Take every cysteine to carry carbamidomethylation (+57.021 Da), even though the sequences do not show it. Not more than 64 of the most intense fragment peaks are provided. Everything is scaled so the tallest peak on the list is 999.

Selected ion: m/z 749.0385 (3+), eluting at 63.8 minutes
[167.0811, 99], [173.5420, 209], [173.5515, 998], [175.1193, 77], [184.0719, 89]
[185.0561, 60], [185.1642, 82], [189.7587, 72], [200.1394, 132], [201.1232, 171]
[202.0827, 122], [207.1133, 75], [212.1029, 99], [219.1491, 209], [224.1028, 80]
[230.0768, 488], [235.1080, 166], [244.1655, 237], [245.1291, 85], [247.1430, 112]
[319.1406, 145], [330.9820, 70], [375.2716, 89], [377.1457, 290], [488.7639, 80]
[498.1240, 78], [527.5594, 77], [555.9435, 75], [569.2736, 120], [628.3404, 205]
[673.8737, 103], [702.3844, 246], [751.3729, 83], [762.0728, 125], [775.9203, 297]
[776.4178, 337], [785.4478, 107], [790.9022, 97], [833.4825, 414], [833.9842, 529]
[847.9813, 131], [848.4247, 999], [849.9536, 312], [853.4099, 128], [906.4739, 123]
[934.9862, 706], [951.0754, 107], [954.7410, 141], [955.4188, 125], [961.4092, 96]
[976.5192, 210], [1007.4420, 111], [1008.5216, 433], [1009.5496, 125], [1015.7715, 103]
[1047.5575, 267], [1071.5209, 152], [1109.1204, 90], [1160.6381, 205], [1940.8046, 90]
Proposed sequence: NDFGNFFGSVIAKPFSSGTPR (0.99)
Elemental formula: C103H149N27O30 | Monoisotopic mass: 2244.0964 Da | Share of listed intensity explained: 48% | Protein match: C3H1-type domain-containing protein (Zc3h7a, Q3UBH9) | Protein positions: 412-432 | Neutral mass: 2244.094 Da
Fragment annotation: 175.1193 (y1) | 200.1394 (internal AK) | 202.0827 (a2) | 207.1133 (y4-NH3++) | 230.0768 (b2) | 235.1080 (internal FS) | 245.1291 (internal PF) | 319.1406 (internal FGN) | 377.1457 (b3) | 488.7639 (y9++) | 673.8737 (y13++) | 702.3844 (y14++) | 751.3729 (y7) | 775.9203 (y15++) | 776.4178 (y15++ isotope) | 848.4247 (y8) | 906.4739 (y17++) | 934.9862 (y18++) | 976.5192 (y9) | 1008.5216 (y19++) | 1047.5575 (y10) | 1160.6381 (y11)

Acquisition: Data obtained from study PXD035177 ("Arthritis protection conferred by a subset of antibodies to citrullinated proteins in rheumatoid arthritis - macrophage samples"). The sample derives from Mus musculus. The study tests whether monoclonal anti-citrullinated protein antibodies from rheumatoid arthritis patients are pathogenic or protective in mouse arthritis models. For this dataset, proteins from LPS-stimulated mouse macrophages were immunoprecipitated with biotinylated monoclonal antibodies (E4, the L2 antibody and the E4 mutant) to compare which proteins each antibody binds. Sample details: material: macrophage protein extract; treatment: LPS stimulation overnight; dose: 500 ng/ml LPS; extract: immunoprecipitation with biotinylated monoclonal antibody. The digesting enzyme was trypsin. The fragmentation method was HCD, and the measurements were made on Orbitrap Fusion Lumos.